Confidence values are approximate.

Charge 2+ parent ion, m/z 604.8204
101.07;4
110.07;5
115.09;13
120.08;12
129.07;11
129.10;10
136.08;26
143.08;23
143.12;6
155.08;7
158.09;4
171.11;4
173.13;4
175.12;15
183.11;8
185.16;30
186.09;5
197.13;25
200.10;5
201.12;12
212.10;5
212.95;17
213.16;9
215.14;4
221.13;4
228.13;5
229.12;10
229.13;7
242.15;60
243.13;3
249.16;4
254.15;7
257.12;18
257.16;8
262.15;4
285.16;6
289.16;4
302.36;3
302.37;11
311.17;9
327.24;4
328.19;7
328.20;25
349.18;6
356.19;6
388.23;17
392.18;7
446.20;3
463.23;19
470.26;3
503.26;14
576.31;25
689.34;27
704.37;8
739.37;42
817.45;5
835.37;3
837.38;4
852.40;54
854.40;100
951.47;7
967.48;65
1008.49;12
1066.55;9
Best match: AAVIDYINSSR (near certain, 99%)
Modifications: none | Formula: C52H85N15O18 | Calculated monoisotopic mass: 1207.6197 Da | Share of listed intensity explained: 57% | Cleavage: one end was not made by the enzyme | Order not shown by the fragments: none
Matched peaks: [(854.40, "y7+"), (967.48, "y8+"), (242.15, "b3+"), (739.37, "y6+"), (185.16, "VI-CO internal"), (136.08, "immonium Y"), (576.31, "y5+"), (143.08, "b2+"), (463.23, "y4+"), (175.12, "y1+"), (115.09, "a2+"), (201.12, "ID-CO internal"), (229.12, "ID internal"), (1066.55, "y9+"), (213.16, "VI internal"), (328.19, "VID internal"), (392.18, "IDY internal"), (349.18, "y3+"), (143.12, "AV-CO internal"), (228.13, "IN internal"), (837.38, "y7-NH3+"), (171.11, "AV internal"), (262.15, "y2+"), (158.09, "y1-NH3+"), (470.26, "b5+"), (446.20, "y4-NH3+")]

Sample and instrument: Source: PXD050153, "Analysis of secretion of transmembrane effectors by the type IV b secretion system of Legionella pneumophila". This one is from Legionella pneumophila. The peptides come from proteins digested with trypsin. The fragmentation method was HCD, and the measurements were made on Q Exactive.